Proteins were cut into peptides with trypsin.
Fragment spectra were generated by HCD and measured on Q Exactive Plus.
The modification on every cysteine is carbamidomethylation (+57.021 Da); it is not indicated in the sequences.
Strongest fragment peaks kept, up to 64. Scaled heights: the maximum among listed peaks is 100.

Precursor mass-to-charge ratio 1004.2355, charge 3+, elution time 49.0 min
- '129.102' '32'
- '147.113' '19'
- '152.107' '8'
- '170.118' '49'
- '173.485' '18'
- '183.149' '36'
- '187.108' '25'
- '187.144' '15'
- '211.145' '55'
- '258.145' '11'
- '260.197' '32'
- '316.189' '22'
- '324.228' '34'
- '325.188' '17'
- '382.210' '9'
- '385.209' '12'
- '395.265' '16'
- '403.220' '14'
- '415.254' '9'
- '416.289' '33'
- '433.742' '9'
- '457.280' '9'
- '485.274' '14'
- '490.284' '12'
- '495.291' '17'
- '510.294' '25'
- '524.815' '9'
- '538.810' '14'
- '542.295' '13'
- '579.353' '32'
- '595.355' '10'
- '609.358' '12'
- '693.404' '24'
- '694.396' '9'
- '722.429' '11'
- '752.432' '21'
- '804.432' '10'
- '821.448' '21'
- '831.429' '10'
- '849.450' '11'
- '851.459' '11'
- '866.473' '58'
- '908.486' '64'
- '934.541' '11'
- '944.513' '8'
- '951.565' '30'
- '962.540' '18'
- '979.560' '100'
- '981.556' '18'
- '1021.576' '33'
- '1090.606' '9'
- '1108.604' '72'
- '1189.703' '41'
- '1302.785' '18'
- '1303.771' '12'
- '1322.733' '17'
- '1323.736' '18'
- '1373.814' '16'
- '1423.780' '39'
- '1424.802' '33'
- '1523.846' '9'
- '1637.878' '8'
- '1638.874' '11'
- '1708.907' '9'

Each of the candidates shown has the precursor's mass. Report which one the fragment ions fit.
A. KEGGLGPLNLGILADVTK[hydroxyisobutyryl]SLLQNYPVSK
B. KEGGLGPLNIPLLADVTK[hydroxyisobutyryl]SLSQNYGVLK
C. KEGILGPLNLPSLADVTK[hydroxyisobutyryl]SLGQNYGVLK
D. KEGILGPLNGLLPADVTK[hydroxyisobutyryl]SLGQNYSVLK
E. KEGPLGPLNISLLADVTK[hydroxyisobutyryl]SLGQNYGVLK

Candidate B, KEGGLGPLNIPLLADVTK[hydroxyisobutyryl]SLSQNYGVLK.

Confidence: very likely
Ion assignments: y1-H2O = 129.10, y1 = 147.11, PL-CO internal = 183.15, PL internal = 211.15, b2 = 258.15, y2 = 260.20, TK[hydroxyisobutyryl] internal = 316.19, IPL internal = 324.23, PLN internal = 325.19, GPLN internal = 382.21, TK[hydroxyisobutyryl]S-H2O internal = 385.21, PLLA internal = 395.27, TK[hydroxyisobutyryl]S internal = 403.22, VTK[hydroxyisobutyryl] internal = 415.25, y4 = 416.29, b9++ = 433.74, a5 = 457.28, b5 = 485.27, b10++ = 490.28, PLLAD internal = 510.29, b11++ = 538.81, b6 = 542.30, y5 = 579.35, b12++ = 595.36, PLLADV internal = 609.36, y6 = 693.40, b8 = 752.43, y7-NH3 = 804.43, y7 = 821.45, b9-NH3 = 849.45, b9 = 866.47, y8 = 908.49, a10 = 951.57, b10-NH3 = 962.54, b10 = 979.56, y9 = 1021.58, y10-H2O = 1090.61, y10 = 1108.60, b12 = 1189.70, b13 = 1302.79, y11 = 1322.73, y11 isotope = 1323.74, b14 = 1373.81, y12 = 1423.78, y14 = 1637.88, y14 isotope = 1638.87, y15 = 1708.91